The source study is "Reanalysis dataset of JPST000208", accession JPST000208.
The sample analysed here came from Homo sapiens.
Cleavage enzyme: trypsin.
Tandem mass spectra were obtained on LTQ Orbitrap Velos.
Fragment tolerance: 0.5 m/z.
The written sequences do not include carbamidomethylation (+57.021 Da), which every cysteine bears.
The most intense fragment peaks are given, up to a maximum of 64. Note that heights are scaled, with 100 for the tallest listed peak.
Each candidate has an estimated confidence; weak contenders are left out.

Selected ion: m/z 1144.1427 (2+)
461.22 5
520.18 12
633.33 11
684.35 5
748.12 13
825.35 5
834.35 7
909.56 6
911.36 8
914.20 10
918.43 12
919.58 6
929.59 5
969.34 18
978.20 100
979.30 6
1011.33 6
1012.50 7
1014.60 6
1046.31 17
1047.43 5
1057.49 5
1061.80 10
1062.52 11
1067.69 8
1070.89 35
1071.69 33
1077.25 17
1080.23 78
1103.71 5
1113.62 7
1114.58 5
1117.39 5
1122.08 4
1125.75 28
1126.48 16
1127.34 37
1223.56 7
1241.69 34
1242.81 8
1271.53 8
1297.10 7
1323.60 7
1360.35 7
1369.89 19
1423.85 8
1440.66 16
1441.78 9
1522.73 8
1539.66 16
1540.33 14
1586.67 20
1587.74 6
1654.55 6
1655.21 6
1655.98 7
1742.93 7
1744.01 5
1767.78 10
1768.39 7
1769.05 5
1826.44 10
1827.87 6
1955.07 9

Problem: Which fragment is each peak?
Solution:
b_4+ 520.18
b_5+ 633.33
y_6-NH3+ 684.35
b_6+ 748.12
y_8-H2O+ 909.56
b_8+ 918.43
b_8+ iso1 919.58
b_17++ 978.20
y_9-NH3+ 1011.33
y_18-H2O++ 1014.60
b_9+ 1046.31
b_9+ iso1 1047.43
b_19++ or y_19-H2O++ 1070.89
y_19++ 1080.23
b_10-H2O+ 1127.34
y_11-H2O+ 1223.56
y_11+ 1241.69
y_11+ iso1 1242.81
y_12+ 1369.89
y_13+ 1440.66
y_13+ iso1 1441.78
y_14-NH3+ 1522.73
y_14+ 1539.66
b_14+ 1586.67
b_14+ iso1 1587.74
b_15+ 1742.93
b_15+ iso1 1744.01
y_16+ 1767.78
b_17+ 1955.07

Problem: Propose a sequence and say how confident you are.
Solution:
#1 KLYDIDVAKVNTLIRPDGEK 0.99

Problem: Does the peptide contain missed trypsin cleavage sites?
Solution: Missed sites: 2, after K1 and K9.

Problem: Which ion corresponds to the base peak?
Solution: The peak at m/z 978.20 comes from b_17++, that is, the first 17 residues (KLYDIDVAKVNTLIRPD), charge 2+.

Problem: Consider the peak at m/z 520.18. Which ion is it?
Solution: Ion b_4+ is the peak at m/z 520.18: the first 4 residues (KLYD), charge 1+.

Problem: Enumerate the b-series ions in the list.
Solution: b4, b5, b6, b8, b9, b14, b15 and b17.